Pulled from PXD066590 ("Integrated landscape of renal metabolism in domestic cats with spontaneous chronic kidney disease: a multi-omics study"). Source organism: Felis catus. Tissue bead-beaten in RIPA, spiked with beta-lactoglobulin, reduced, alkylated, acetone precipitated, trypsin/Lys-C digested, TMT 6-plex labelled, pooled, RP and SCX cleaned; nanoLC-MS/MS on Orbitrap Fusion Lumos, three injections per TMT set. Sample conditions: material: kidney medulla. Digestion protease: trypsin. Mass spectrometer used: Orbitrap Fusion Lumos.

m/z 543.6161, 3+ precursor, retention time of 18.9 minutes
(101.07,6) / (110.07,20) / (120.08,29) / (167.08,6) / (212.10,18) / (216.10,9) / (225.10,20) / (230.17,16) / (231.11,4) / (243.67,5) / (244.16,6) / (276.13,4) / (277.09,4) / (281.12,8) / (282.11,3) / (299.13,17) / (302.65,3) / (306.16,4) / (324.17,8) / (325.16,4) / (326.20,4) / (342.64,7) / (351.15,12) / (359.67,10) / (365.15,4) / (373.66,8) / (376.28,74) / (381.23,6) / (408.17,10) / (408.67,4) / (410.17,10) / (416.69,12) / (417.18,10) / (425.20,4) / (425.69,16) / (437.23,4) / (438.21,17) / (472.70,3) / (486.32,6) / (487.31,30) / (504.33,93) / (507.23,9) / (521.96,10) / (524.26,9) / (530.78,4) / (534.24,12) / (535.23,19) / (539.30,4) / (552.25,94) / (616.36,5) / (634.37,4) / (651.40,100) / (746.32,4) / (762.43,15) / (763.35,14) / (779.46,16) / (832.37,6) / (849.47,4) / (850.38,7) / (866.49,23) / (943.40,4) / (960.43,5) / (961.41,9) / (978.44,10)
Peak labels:
| m/z | ion |
|---|---|
| 376.28 | y1 |
| 504.33 | y2 |
| 651.40 | y3 |
| 326.20 | y3++ |
| 779.46 | y4 |
| 866.49 | y5 |
| 539.30 | y7++ |
| 225.10 | b2 |
| 324.17 | b3 |
| 438.21 | b4 |
| 552.25 | b5 |
| 325.16 | b6++ |
| 763.35 | b7 |
| 850.38 | b8 |
| 425.69 | b8++ |
| 978.44 | b9 |
| 486.32 | y2-H2O |
| 487.31 | y2-NH3 |
| 244.16 | y2-NH3++ |
| 634.37 | y3-NH3 |
| 762.43 | y4-NH3 |
| 849.47 | y5-NH3 |
| 530.78 | y7-NH3++ |
| 306.16 | b3-H2O |
| 534.24 | b5-H2O |
| 535.23 | b5-NH3 |
| 746.32 | b7-NH3 |
| 373.66 | b7-NH3++ |
| 832.37 | b8-H2O |
| 416.69 | b8-H2O++ |
| 417.18 | b8-NH3++ |
| 960.43 | b9-H2O |
| 961.41 | b9-NH3 |
| 524.26 | a5 |
| 212.10 | NP internal |
| 216.10 | SQ internal |
| 276.13 | QF internal |
| 281.12 | PNS-H2O internal |
| 299.13 | PNS internal |
| 101.07 | imm(Q) |
| 110.07 | imm(H) |
| 120.08 | imm(F) |
| 230.17 | whole tag |
Top candidate: HSVNNPNSQFQK[TMT6plex]
P(correct): 99%
Mods: a TMT 6/10/11-plex tag on K12 | Chemical formula: C67[13C]4H110N21[15N]O22 | Calculated mass: 1627.8270 Da | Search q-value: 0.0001 | Protein match: Sterol carrier protein 2 (SCP2, A0ABI7ZBT2) | Measured neutral mass: 1627.826 Da | Order not fixed by the main ion series: H1-S2